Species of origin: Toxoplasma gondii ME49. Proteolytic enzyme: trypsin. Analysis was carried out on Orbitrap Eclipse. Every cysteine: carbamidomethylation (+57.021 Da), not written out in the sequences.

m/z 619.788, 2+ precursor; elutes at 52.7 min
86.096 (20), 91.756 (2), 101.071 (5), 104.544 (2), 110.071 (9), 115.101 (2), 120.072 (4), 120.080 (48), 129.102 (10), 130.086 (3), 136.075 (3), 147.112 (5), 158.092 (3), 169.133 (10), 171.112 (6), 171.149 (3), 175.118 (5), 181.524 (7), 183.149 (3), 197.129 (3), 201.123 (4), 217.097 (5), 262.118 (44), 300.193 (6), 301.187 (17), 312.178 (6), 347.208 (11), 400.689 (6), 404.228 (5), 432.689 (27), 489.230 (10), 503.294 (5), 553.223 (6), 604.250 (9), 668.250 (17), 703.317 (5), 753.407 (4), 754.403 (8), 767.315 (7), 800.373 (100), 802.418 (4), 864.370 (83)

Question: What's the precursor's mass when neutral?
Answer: The calculation (m/z − 1.00728) × 2 returns 1237.561 Da.

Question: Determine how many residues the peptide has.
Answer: It contains 11 residues.

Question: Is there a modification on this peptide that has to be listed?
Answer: Yes: oxidation on M10.

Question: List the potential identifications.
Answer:
  GGFIPVDACM(+15.99)R (99%)

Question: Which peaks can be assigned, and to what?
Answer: 175.12: y1+ +R, 553.22: y4+ +ACM(+15.99), 668.25: y5+ +D, 767.32: y6+ +V, 864.37: y7+ +P, 432.69: y7++, 489.23: y8++ +I, 262.12: b3+ +GGF, 158.09: y1-NH3+, 604.25: y5-CH4SO+, 703.32: y6-CH4SO+, 800.37: y7-CH4SO+, 400.69: y7-CH4SO++, 169.13: int(PV-CO), 197.13: int(PV), 86.10: imm(L/I), 120.08: imm(F)

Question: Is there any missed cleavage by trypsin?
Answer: No missed sites.